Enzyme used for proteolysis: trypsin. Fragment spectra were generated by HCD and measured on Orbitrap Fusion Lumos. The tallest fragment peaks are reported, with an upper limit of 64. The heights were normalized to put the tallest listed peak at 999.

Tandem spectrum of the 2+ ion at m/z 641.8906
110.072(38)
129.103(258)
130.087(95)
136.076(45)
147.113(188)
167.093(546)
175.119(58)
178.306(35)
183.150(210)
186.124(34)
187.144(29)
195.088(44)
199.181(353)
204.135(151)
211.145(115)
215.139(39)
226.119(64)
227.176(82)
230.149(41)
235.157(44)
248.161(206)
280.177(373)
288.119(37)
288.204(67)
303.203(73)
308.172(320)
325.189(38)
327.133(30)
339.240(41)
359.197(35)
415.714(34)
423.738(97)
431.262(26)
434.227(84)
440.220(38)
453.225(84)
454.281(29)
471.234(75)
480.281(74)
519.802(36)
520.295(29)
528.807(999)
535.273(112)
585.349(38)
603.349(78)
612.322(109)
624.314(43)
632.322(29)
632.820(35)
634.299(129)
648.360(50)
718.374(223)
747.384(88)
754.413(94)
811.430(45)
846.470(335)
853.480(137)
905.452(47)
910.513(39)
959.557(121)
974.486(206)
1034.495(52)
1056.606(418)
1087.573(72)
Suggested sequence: LIPLKDTAQVGK, confident
PTMs: none; Intensity explained: 53%; Bond coverage: 10 of 11; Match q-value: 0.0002; Precursor neutral mass: 1281.767 Da; Residues the ladder does not order: T7-A8
Assigned peaks:
129.103  y1-H2O
130.087  y1-NH3
147.113  y1
183.150  internal-IP-CO
186.124  y2-H2O
199.181  a2
204.135  y2
211.145  internal-IP
227.176  b2
288.119  internal-DTA
303.203  y3
339.240  internal-PLK
423.738  y8^2
431.262  y4
480.281  y9^2
519.802  y10-H2O^2
520.295  y10-NH3^2
528.807  y10^2
585.349  y11^2
603.349  y6
718.374  y7
846.470  y8
959.557  y9
1056.606  y10